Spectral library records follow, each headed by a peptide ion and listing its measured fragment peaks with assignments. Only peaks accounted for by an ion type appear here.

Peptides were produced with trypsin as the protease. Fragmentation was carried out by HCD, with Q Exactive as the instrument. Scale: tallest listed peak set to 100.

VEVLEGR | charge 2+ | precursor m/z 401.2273
72.08(100%) <imm. V>
84.04(3%) <imm. E-H2O>
86.10(22%) <imm. L/I>
102.06(12%) <imm. E>
112.09(2%) <imm. R-NH3>
158.09(5%) <y1-NH3>
175.12(17%) <y1>
185.17(7%) <VL-CO internal>
201.12(59%) <a2>
213.16(4%) <VL internal>
215.11(3%) <y2-NH3>
229.12(44%) <b2>
232.14(23%) <y2>
237.64(2%) <y4++>
328.19(2%) <b3>
342.20(1%) <EVL internal>
343.17(2%) <y3-H2O>
344.16(3%) <y3-NH3>
361.18(14%) <y3>
457.24(2%) <y4-NH3>
474.27(29%) <y4>
573.34(38%) <y5>
702.38(8%) <y6>
Certainty: confident, 99%

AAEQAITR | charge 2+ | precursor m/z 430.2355
74.06(65%) <imm. T>
84.04(39%) <imm. E-H2O>
86.10(66%) <imm. L/I>
101.07(22%) <imm. Q>
102.06(42%) <imm. E>
115.09(100%) <a2>
143.08(92%) <b2>
175.12(45%) <y1>
259.14(11%) <y2-NH3>
272.12(10%) <b3>
276.17(55%) <y2>
285.67(13%) <y5-H2O++>
389.25(29%) <y3>
460.29(66%) <y4>
571.32(15%) <y5-NH3>
588.35(51%) <y5>
699.38(9%) <y6-H2O>
717.39(20%) <y6>
Certainty: confident, 99%